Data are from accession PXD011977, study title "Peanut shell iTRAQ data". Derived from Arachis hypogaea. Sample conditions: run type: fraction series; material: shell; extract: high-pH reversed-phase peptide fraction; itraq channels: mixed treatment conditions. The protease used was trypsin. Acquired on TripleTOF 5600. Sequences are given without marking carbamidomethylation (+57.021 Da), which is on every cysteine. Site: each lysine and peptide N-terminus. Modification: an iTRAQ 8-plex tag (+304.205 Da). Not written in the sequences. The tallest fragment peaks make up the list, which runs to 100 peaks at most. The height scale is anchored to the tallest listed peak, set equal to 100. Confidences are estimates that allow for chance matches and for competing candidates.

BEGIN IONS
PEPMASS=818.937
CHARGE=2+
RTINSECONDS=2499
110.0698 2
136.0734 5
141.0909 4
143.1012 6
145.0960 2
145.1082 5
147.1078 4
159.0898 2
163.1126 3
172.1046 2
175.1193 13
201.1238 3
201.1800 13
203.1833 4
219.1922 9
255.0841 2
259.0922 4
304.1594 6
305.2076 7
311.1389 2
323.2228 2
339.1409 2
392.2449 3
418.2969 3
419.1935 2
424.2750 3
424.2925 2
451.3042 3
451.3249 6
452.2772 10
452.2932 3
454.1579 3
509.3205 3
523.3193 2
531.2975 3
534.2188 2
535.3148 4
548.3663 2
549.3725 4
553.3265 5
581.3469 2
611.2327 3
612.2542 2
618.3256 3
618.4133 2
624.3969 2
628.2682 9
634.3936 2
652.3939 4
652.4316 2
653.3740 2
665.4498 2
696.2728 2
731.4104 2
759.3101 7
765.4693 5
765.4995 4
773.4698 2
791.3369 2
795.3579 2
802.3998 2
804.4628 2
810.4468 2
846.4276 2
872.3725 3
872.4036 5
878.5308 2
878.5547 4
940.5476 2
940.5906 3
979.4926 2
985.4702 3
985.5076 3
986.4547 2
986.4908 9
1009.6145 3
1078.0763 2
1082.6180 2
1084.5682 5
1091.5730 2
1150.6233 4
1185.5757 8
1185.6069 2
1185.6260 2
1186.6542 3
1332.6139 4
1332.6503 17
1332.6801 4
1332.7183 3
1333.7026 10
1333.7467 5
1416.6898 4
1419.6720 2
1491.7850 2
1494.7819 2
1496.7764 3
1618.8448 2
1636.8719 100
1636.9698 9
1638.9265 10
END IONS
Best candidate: FTVLLMPN(-nh3)GSDR, 70%
Observed mass: 1635.859 Da
Assigned peaks:
- 1636.8719: parent
- 175.1193: y1
- 452.2772: b1
- 628.2682: y6
- 759.3101: y7
- 872.4036: y8
- 553.3265: b2
- 765.4693: b4
- 878.5547: b5
- 652.3939: b3
- 535.3148: b2-H2O
- 985.4702: y9
- 611.2327: y6-NH3
- 1186.6542: b8-NH3
- 1009.6145: b6
- 424.2925: a1
- 1185.6069: y11
- 634.3936: b3-H2O
- 624.3969: a3